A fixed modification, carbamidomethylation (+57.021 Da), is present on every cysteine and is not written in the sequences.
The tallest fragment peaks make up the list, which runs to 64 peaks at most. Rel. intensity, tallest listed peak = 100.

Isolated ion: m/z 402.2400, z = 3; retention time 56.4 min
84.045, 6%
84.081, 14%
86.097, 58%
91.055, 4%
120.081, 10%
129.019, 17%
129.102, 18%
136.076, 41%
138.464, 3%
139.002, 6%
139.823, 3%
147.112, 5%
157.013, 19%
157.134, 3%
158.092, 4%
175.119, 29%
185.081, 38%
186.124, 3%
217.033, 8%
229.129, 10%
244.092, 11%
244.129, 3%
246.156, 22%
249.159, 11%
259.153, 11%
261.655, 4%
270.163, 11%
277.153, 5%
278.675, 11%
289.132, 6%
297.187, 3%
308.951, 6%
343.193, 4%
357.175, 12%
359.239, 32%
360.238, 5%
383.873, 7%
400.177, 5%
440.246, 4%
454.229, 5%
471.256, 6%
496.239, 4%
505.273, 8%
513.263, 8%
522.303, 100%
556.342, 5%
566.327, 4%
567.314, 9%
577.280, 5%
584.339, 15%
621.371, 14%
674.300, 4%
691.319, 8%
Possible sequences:
1. VKDQLVYLAR (confident, 98%)
Modifications: none
Elemental formula: C55H93N15O15
Mass error: +0.5 ppm
Share of listed intensity explained: 65%
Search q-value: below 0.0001
Protein: Na+-efflux ABC transporter (ATP-binding protein) (BATR1942_02570, A0ABM5LU78)
Location: 88-97
Protein's organism: Bacillus atrophaeus
Neutral mass: 1203.698 Da
Peak identities:
84.045, 6% imm Q-NH3
84.081, 14% imm K-NH3
86.097, 58% imm L/I
91.055, 4% n/a
120.081, 10% n/a
129.019, 17% n/a
129.102, 18% n/a
136.076, 41% imm Y
138.464, 3% n/a
139.002, 6% n/a
139.823, 3% n/a
147.112, 5% n/a
157.013, 19% n/a
157.134, 3% n/a
158.092, 4% y1-NH3
175.119, 29% y1
185.081, 38% n/a
186.124, 3% n/a
217.033, 8% n/a
229.129, 10% y2-NH3
244.092, 11% internal DQ
244.129, 3% internal KD
246.156, 22% y2
249.159, 11% internal YL-CO
259.153, 11% n/a
261.655, 4% y4++
270.163, 11% n/a
277.153, 5% internal YL
278.675, 11% n/a
289.132, 6% n/a
297.187, 3% n/a
308.951, 6% n/a
343.193, 4% b3
357.175, 12% internal DQL
359.239, 32% y3
360.238, 5% n/a
383.873, 7% n/a
400.177, 5% n/a
440.246, 4% n/a
454.229, 5% b4-NH3
471.256, 6% b4
496.239, 4% n/a
505.273, 8% y4-NH3
513.263, 8% n/a
522.303, 100% y4
556.342, 5% a5
566.327, 4% b5-H2O
567.314, 9% b5-NH3
577.280, 5% n/a
584.339, 15% b5
621.371, 14% y5
674.300, 4% n/a
691.319, 8% n/a

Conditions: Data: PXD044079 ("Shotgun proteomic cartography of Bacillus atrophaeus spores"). organism=Bacillus atrophaeus ATCC 9372. Proteins were proteolysed with trypsin. Tandem mass spectra were obtained on Q Exactive HF.